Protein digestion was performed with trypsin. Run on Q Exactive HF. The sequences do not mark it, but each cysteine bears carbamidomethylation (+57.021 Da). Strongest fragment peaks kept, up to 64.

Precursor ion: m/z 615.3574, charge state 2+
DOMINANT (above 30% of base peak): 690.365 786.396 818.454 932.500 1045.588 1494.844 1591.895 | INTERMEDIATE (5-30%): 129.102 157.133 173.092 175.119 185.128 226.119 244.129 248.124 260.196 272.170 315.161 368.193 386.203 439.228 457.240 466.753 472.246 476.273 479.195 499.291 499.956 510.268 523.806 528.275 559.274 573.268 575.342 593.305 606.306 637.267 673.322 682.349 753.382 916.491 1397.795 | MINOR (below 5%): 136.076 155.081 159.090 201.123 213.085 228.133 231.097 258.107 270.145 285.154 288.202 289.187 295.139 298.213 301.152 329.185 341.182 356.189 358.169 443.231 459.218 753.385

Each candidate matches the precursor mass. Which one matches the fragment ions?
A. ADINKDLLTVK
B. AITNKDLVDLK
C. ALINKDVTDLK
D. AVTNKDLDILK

Answer: C

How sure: 0.99
Explained peaks: 129.102 y1-H2O; 157.133 a2; 185.128 b2; 260.196 y2; 298.213 b3; 358.169 internal NKD; 457.240 internal NKDV; 466.753 y8 2+; 476.273 y4; 575.342 y5; 690.365 y6; 818.454 y7; 932.500 y8; 1045.588 y9